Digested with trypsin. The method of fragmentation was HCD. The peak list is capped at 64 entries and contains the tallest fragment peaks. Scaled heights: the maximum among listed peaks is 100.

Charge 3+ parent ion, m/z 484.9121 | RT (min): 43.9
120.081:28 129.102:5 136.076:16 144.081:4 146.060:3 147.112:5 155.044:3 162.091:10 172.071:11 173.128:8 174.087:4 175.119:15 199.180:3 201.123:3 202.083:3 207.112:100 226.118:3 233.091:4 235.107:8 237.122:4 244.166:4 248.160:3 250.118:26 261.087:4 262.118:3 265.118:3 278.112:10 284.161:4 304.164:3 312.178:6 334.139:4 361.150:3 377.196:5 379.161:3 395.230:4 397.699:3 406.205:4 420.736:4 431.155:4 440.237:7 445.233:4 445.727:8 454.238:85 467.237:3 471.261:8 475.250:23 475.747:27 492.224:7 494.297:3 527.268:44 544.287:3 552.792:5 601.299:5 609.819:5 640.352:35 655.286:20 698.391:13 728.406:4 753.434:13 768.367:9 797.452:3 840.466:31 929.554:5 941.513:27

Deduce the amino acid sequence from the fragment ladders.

Taking the precursor at m/z 484.9121 with its charge of 3+, we get a neutral mass of 1451.714 Da.

y-ion series, C-terminus onward, starting at 19.018 (water plus a proton):
y1 175.119: +156.101 = R
y2 312.178: +137.059 = H
y3 440.237: +128.059 = Q
y4 527.268: +87.031 = S
y5 640.352: +113.084 = L/I
y6 753.434: +113.082 = L/I
y7 840.466: +87.032 = S
y8 941.513: +101.047 = T
End of the y ladder to MH+: 511.21 = unidentified residues

These singly charged ions give only part of the sequence: <gap 511.21>TSLLSQHR. Each L may be isoleucine.

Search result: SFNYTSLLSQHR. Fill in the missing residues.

Gap 511.21 -> SFNY (511.207)
Peptide mass: 1451.716 Da (calculated).

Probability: 99%
Fragment annotation:
175.119 y1 +R
312.178 y2 +H
440.237 y3 +Q
527.268 y4 +S
640.352 y5 +L
753.434 y6 +L
840.466 y7 +S
420.736 y7(2+)
941.513 y8 +T
471.261 y8(2+)
552.792 y9(2+) +Y
609.819 y10(2+) +N
235.107 b2 +SF
601.299 y10-NH3(2+)
207.112 a2
173.128 internal SL-CO
201.123 internal SL
237.122 internal YT-CO
250.118 internal NY-CO
262.118 internal FN
265.118 internal YT
278.112 internal NY
361.150 internal NYT-H2O
379.161 internal NYT
120.081 F immonium
136.076 Y immonium